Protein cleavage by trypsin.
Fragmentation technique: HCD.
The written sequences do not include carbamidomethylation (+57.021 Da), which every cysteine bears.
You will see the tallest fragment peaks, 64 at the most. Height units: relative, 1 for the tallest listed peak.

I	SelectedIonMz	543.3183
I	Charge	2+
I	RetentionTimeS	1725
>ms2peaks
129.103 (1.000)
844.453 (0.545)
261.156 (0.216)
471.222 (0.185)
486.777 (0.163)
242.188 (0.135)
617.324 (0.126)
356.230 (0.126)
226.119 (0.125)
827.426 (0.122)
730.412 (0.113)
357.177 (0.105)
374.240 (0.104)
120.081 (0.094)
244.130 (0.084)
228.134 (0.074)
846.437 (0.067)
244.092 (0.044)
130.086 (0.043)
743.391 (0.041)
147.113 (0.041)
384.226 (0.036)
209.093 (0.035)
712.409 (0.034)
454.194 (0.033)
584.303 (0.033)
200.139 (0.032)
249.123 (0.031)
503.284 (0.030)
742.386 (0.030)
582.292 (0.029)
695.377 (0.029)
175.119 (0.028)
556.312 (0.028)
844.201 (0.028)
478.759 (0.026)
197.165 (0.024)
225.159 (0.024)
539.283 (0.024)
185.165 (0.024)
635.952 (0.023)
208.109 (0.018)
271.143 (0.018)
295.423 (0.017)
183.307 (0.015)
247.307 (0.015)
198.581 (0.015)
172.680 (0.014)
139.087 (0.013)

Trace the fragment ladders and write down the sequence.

In neutral form, the 2+ precursor at m/z 543.3183 has a mass of 1084.622 Da.

y series read C-terminus first; origin at water plus a proton (19.018):
y1 147.113: +128.095 = K
y2 261.156: +114.043 = N
y3 374.240: +113.084 = L/I
y4 503.284: +129.044 = E
y5 617.324: +114.040 = N
y6 730.412: +113.088 = L/I
y7 844.453: +114.041 = N
Delta mass, final y ion to intact peptide (MH+): 241.18 = maybe K + L/I; order not shown

Here is the b series, read from the N-terminus and starting from a proton (1.007):
b2 242.188: +241.181 = maybe K + L/I; order not shown
b3 356.230: +114.042 = N

These singly charged ions give only part of the sequence: <gap 241.181>NLNELNK. Each L may be isoleucine.

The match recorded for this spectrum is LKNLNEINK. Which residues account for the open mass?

241.181: LK, 241.179 by calculation
Calculated mass 1084.624 Da; observed 1084.622 Da.

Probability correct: 99%
Fragment assignments: 147.11 = y1; 261.16 = y2; 374.24 = y3; 503.28 = y4; 617.32 = y5; 730.41 = y6; 844.45 = y7; 486.78 = y8++; 242.19 = b2; 356.23 = b3; 129.10 = y1-H2O; 130.09 = y1-NH3; 244.13 = y2-NH3; 827.43 = y7-NH3; 225.16 = b2-NH3; 695.38 = b6-NH3; 200.14 = int. NL-CO; 228.13 = int. NL; 244.09 = int. NE; 357.18 = int. LNE; 471.22 = int. NLNE